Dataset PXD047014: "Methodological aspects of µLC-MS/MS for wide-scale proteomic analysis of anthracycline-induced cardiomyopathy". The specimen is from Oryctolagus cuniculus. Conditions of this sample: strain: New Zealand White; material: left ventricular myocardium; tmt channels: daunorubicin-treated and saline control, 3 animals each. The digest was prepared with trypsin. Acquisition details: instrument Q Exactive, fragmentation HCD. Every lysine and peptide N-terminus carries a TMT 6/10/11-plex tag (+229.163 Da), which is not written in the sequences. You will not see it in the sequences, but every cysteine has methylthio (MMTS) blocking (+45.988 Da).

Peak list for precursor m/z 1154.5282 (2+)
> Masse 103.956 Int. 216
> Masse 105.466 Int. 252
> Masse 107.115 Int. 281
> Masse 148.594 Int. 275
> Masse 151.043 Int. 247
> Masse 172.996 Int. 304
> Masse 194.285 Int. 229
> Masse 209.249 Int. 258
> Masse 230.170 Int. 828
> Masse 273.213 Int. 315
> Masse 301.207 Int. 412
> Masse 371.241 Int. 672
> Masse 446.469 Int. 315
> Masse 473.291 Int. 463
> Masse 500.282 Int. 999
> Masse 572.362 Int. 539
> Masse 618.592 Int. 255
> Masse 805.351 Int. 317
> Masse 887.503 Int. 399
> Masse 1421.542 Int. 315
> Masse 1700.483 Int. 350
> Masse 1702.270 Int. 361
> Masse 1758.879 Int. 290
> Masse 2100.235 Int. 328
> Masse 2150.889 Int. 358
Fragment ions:
whole tag	230.17
a1	273.21
b1	301.21
y3	371.24
b3	473.29
y4	500.28
b4	572.36
b7	887.50
y12	1421.54
Candidate: AATVSVEPAGPCCWDEPVR (prob. 90%)
Modifications: only the fixed ones
Molecular formula: C95[13C]4H155N24[15N]O30S4
Precursor mass error: +2.6 ppm
Explained intensity: 52%
Bond coverage: 6 of 18
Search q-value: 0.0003
Protein: Acyl-CoA thioesterase 4 (LOC100344509, A0A5F9CWZ9)
Location: 27-45
Species: Oryctolagus cuniculus
Neutral mass: 2307.042 Da
Residues the ladder does not order: A2-T3, S5-E7, P8-D15, P17-R19